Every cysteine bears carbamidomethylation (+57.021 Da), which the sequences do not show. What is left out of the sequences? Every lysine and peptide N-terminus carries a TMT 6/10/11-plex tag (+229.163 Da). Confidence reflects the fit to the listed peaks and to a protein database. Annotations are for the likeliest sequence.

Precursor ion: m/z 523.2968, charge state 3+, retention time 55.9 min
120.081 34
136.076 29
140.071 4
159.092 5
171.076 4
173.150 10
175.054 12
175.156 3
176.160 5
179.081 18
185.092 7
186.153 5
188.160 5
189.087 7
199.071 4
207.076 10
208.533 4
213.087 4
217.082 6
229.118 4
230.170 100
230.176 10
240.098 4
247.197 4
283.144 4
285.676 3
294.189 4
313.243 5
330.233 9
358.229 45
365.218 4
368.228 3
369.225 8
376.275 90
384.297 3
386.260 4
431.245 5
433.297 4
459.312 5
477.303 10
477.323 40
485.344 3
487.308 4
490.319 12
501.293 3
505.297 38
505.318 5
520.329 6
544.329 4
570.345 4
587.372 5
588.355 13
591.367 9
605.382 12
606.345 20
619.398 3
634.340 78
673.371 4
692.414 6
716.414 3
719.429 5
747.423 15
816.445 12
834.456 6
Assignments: 376.275 y1 +K, 477.323 y2 +T, 605.382 y3 +Q, 358.229 b1 +Q, 505.297 b2 +F, 634.340 b3 +E, 747.423 b4 +L, 834.456 b5 +S, 459.312 y2-H2O, 587.372 y3-H2O, 588.355 y3-NH3, 294.189 y3-H2O++, 716.414 y4-H2O, 816.445 b5-H2O, 330.233 a1, 477.303 a2, 606.345 a3, 719.429 a4, 189.087 internal SE-CO, 199.071 internal SE-H2O, 217.082 internal SE, 120.081 immonium F, 230.170 tag ion
Ranking:
- QFELSEQTK: almost certain, 99%
Modifications: only the fixed ones | Elemental formula: C64[13C]8H116N14[15N]2O22 | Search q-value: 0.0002

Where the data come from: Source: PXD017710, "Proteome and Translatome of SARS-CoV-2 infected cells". The origin of the sample is Homo sapiens. Sample conditions: run type: fraction series; material: cells; fraction: 3. The protein sample was treated with trypsin for digestion. MS/MS on Q Exactive HF, fragmentation by HCD.